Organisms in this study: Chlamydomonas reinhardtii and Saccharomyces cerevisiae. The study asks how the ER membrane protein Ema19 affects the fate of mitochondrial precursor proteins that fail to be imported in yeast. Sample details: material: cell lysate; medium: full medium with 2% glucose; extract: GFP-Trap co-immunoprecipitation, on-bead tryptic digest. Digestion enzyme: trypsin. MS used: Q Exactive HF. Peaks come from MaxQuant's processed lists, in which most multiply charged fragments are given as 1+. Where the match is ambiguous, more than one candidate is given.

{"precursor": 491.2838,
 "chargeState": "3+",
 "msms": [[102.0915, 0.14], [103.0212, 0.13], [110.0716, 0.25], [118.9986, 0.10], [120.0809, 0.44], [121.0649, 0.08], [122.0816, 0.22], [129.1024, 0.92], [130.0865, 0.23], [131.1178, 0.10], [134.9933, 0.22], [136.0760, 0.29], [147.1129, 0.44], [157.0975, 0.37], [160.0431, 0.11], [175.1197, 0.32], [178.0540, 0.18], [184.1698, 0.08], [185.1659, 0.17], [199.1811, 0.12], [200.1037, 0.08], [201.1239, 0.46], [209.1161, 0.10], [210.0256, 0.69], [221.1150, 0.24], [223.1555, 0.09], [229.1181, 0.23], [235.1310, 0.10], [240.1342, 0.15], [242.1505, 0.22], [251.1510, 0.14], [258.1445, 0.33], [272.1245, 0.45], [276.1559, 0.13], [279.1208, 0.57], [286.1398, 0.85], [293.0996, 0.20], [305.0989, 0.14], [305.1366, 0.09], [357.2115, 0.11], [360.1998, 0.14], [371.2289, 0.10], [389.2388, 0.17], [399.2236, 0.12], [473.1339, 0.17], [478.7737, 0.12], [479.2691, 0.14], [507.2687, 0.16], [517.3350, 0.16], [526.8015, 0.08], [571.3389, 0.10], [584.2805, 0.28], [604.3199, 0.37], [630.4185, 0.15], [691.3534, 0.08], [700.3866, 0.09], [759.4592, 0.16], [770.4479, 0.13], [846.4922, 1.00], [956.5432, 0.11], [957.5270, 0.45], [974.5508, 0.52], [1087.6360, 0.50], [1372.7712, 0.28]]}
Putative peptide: VGDILQSELKIEK
ID confidence: firm, 99%
Next best: -
Molecular formula: C65H114N16O22
Theoretical neutral mass: 1470.8294 Da
Backbone bonds with an ion: 12 of 12
Protein match: Mitochondrial acidic protein MAM33 (MAM33, P40513)
Taxon: Saccharomyces cerevisiae
Matched peaks: 129.1024 a2, 130.0865 y1-NH3, 147.1129 y1, 157.0975 b2, 201.1239 DI-CO internal, 229.1181 DI internal, 242.1505 LQ internal, 258.1445 y2-H2O, 272.1245 b3, 276.1559 y2, 286.1398 GDI internal, 371.2289 y3-H2O, 389.2388 y3, 399.2236 GDIL internal, 478.7737 y8-H2O²⁺, 479.2691 y8-NH3²⁺, 517.3350 y4, 630.4185 y5, 759.4592 y6, 846.4922 y7, 956.5432 y8-H2O, 957.5270 y8-NH3, 974.5508 y8, 1087.6360 y9, 1372.7712 y12